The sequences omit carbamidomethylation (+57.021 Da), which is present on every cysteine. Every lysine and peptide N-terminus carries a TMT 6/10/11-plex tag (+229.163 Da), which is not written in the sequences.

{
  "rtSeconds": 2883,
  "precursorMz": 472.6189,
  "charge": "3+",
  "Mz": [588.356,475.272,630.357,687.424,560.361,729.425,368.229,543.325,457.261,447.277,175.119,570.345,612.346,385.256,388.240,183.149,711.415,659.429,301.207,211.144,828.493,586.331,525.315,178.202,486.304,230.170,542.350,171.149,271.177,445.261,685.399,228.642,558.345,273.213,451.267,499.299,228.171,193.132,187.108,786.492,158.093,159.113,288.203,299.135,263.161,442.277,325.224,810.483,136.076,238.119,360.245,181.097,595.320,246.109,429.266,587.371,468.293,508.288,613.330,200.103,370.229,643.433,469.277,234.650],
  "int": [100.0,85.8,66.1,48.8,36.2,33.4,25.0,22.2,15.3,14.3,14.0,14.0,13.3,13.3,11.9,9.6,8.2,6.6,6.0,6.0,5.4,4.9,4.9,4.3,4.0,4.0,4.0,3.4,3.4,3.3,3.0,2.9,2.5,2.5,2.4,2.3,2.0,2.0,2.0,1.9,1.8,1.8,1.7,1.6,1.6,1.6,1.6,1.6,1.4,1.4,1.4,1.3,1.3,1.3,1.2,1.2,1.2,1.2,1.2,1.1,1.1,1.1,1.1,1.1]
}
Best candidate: ASSIVVSGTPIR
Certainty: almost certain, 99%
Modifications: only the fixed ones
Theoretical neutral mass: 1414.8347 Da
Precursor error: +0.1 ppm
Share of listed intensity explained: 92%
Bonds covered: 11 of 11
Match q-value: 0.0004
Protein's organism: Mus musculus
Observed mass: 1414.835 Da
Order not shown by the fragments: none
Assigned peaks:
175.119	y_1
288.203	y_2
385.256	y_3
193.132	y_3^2+
486.304	y_4
543.325	y_5
630.357	y_6
729.425	y_7
828.493	y_8
301.207	b_1
388.240	b_2
475.272	b_3
588.356	b_4
687.424	b_5
786.492	b_6
158.093	y_1-NH3
271.177	y_2-NH3
368.229	y_3-NH3
468.293	y_4-H2O
469.277	y_4-NH3
234.650	y_4-H2O^2+
525.315	y_5-H2O
263.161	y_5-H2O^2+
612.346	y_6-H2O
613.330	y_6-NH3
711.415	y_7-H2O
810.483	y_8-H2O
370.229	b_2-H2O
457.261	b_3-H2O
570.345	b_4-H2O
273.213	a_1
360.245	a_2
447.277	a_3
560.361	a_4
659.429	a_5
159.113	internal VS-CO
183.149	internal PI-CO
187.108	internal VS
211.144	internal PI
246.109	internal SGT
230.170	tag ion

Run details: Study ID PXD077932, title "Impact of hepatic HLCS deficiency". The origin of the sample is Mus musculus. Recorded for this sample: run type: fraction series; material: liver; genotype: Hlcs floxed; time: 24 h fasted; tmt mix: eGFP-injected control and iCre-injected Hlcs liver knockout; fraction: 3. Enzyme used for proteolysis: trypsin. Spectra were acquired by HCD fragmentation; the instrument was Orbitrap Fusion Lumos.